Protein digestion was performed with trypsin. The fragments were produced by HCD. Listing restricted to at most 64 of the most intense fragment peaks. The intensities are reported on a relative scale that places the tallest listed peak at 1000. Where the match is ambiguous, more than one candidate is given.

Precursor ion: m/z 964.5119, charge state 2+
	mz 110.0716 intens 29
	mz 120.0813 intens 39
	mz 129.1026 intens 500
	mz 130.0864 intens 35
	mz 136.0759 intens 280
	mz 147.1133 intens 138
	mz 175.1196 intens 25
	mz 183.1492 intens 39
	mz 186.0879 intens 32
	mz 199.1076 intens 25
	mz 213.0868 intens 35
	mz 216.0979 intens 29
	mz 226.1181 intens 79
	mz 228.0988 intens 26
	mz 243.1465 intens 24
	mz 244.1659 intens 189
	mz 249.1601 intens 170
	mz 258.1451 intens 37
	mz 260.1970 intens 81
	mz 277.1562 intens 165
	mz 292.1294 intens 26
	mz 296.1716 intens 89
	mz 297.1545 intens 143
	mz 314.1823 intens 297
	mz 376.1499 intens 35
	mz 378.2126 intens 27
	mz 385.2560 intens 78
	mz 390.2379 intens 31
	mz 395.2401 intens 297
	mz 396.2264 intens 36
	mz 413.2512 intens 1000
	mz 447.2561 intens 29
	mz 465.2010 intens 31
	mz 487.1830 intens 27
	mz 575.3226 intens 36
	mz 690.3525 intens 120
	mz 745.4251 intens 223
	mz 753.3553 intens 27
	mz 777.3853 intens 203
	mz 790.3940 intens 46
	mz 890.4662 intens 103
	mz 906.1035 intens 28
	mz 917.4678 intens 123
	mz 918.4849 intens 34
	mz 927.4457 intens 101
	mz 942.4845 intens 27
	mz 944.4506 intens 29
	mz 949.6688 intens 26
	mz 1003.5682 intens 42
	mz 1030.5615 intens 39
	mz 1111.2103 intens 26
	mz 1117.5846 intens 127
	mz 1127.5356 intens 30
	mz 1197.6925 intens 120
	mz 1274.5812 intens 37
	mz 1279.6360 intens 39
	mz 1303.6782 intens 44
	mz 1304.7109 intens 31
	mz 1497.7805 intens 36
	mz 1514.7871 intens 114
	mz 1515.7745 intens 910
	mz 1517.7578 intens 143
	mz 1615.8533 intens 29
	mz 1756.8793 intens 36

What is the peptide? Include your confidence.
ANKVPDSVSLGN[Deamidated]GIWELK
Certainty: 99%

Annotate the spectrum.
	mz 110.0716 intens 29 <n/a>
	mz 120.0813 intens 39 <n/a>
	mz 129.1026 intens 500 <y1-H2O>
	mz 130.0864 intens 35 <y1-NH3>
	mz 136.0759 intens 280 <n/a>
	mz 147.1133 intens 138 <y1>
	mz 175.1196 intens 25 <n/a>
	mz 183.1492 intens 39 <n/a>
	mz 186.0879 intens 32 <b2>
	mz 199.1076 intens 25 <n/a>
	mz 213.0868 intens 35 <internal-PD>
	mz 216.0979 intens 29 <n/a>
	mz 226.1181 intens 79 <n/a>
	mz 228.0988 intens 26 <n/a>
	mz 243.1465 intens 24 <internal-NK>
	mz 244.1659 intens 189 <n/a>
	mz 249.1601 intens 170 <n/a>
	mz 258.1451 intens 37 <internal-SLG>
	mz 260.1970 intens 81 <y2>
	mz 277.1562 intens 165 <n/a>
	mz 292.1294 intens 26 <n/a>
	mz 296.1716 intens 89 <b3-H2O>
	mz 297.1545 intens 143 <b3-NH3>
	mz 314.1823 intens 297 <b3>
	mz 376.1499 intens 35 <n/a>
	mz 378.2126 intens 27 <n/a>
	mz 385.2560 intens 78 <a4>
	mz 390.2379 intens 31 <n/a>
	mz 395.2401 intens 297 <b4-H2O>
	mz 396.2264 intens 36 <b4-NH3>
	mz 413.2512 intens 1000 <b4>
	mz 447.2561 intens 29 <n/a>
	mz 465.2010 intens 31 <n/a>
	mz 487.1830 intens 27 <n/a>
	mz 575.3226 intens 36 <y4>
	mz 690.3525 intens 120 <n/a>
	mz 745.4251 intens 223 <y6>
	mz 753.3553 intens 27 <n/a>
	mz 777.3853 intens 203 <n/a>
	mz 790.3940 intens 46 <n/a>
	mz 890.4662 intens 103 <n/a>
	mz 906.1035 intens 28 <n/a>
	mz 917.4678 intens 123 <y8>
	mz 918.4849 intens 34 <n/a>
	mz 927.4457 intens 101 <n/a>
	mz 942.4845 intens 27 <n/a>
	mz 944.4506 intens 29 <n/a>
	mz 949.6688 intens 26 <n/a>
	mz 1003.5682 intens 42 <n/a>
	mz 1030.5615 intens 39 <y9>
	mz 1111.2103 intens 26 <n/a>
	mz 1117.5846 intens 127 <y10>
	mz 1127.5356 intens 30 <n/a>
	mz 1197.6925 intens 120 <n/a>
	mz 1274.5812 intens 37 <n/a>
	mz 1279.6360 intens 39 <n/a>
	mz 1303.6782 intens 44 <y12>
	mz 1304.7109 intens 31 <n/a>
	mz 1497.7805 intens 36 <y14-H2O>
	mz 1514.7871 intens 114 <n/a>
	mz 1515.7745 intens 910 <y14>
	mz 1517.7578 intens 143 <n/a>
	mz 1615.8533 intens 29 <n/a>
	mz 1756.8793 intens 36 <n/a>